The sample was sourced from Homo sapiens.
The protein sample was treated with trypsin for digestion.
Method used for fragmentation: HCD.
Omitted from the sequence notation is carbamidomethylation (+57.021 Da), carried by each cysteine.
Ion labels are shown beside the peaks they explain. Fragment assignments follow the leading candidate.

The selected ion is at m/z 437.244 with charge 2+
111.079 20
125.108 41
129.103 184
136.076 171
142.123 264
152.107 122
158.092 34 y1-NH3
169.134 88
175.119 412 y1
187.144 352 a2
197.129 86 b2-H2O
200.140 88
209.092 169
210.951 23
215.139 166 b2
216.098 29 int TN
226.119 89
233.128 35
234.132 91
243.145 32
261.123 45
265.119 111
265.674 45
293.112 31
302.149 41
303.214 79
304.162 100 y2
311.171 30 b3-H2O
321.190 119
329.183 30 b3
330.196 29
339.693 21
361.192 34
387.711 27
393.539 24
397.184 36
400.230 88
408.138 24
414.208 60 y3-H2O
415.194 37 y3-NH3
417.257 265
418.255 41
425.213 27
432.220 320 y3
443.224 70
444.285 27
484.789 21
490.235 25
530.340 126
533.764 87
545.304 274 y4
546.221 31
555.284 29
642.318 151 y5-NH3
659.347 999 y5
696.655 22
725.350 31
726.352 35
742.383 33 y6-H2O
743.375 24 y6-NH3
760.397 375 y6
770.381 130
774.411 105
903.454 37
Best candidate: LTNIQQ[+0.9840]R 98%
PTMs: deamidation on Q6
Elemental formula: C36H64N12O13
Calculated mass: 872.4716 Da
Explained intensity: 52%
Bond coverage: 6 of 6
Protein: UPF0193 protein EVG1 (C22orf23, Q9BZE7)
Residues: 42-48
Species: Homo sapiens
Measured neutral mass: 872.473 Da
Stretches of unproven order: none